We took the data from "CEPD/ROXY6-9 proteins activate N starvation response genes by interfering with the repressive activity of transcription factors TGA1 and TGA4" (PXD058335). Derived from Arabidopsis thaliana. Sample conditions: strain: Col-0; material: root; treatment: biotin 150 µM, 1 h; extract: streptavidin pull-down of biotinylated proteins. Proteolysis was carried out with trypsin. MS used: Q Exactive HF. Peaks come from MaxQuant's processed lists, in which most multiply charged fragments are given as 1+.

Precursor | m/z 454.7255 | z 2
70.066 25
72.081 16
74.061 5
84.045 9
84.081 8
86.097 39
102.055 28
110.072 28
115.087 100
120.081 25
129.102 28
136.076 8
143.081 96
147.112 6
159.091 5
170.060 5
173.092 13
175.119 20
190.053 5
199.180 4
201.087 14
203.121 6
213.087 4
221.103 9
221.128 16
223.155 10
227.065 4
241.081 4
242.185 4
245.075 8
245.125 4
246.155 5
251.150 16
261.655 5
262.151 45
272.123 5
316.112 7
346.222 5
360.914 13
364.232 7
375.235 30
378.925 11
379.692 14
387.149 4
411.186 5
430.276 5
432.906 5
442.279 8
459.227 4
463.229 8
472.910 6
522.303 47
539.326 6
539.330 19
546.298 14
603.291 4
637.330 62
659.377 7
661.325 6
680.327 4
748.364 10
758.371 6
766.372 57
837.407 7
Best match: AAEDFISR [99%]
PTMs: none; Formula: C39H61N11O14; Calculated monoisotopic mass: 907.4399 Da; Error: -3.8 ppm; Intensity explained: 63%; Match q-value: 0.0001; Precursor neutral mass: 907.436 Da
Fragment matches:
m/z 84.045: immonium E-H2O
m/z 86.097: immonium L/I
m/z 102.055: immonium E
m/z 115.087: a2
m/z 120.081: immonium F
m/z 143.081: b2
m/z 173.092: internal AE-CO
m/z 175.119: y1
m/z 201.087: internal AE
m/z 227.065: internal ED-H2O
m/z 245.075: internal ED
m/z 245.125: y2-NH3
m/z 261.655: y4++
m/z 262.151: y2
m/z 272.123: b3
m/z 316.112: internal AED
m/z 375.235: y3
m/z 387.149: b4
m/z 522.303: y4
m/z 637.330: y5
m/z 748.364: y6-H2O
m/z 766.372: y6
m/z 837.407: y7